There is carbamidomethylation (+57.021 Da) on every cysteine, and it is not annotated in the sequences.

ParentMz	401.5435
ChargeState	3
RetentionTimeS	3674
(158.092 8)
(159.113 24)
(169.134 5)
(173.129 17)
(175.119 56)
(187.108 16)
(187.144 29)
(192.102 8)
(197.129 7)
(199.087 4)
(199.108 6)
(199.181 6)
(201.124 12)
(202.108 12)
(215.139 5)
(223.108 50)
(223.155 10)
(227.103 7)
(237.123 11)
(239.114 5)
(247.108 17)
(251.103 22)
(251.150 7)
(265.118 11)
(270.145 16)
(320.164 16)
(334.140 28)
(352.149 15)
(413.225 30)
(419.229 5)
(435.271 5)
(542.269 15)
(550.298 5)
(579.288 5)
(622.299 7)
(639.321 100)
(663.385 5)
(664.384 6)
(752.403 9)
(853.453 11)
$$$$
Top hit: VSYTIPETHR
Reliability: 99%
Molecular formula: C53H83N15O17 | Calculated monoisotopic mass: 1201.6091 Da | Precursor mass error: -0.4 ppm | Cleavages seen: 7 of 9 | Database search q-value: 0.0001 | Protein's organism: Mus musculus | Observed mass: 1201.609 Da | Residues whose order the peaks leave open: V1-S2, T8-H9
Peak identities:
y1-NH3: 158.09
a2: 159.11
y1: 175.12
b2: 187.11
internal-TI-CO: 187.14
internal-TI-H2O: 197.13
internal-PE-CO: 199.11
internal-TI: 215.14
internal-SY-CO: 223.11
internal-PE: 227.10
internal-YT-CO: 237.12
internal-TH: 239.11
internal-YT-H2O: 247.11
internal-SY: 251.10
internal-YT: 265.12
y5 2+: 320.16
internal-SYT-H2O: 334.14
internal-SYT: 352.15
y3: 413.23
y4: 542.27
y5-NH3: 622.30
y5: 639.32
y6: 752.40
y7: 853.45

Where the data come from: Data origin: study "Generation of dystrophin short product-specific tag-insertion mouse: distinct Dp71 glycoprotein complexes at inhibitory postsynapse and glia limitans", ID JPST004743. The sample is from Mus musculus. Protease used: trypsin. Mass spectrometer Q Exactive, fragmentation HCD.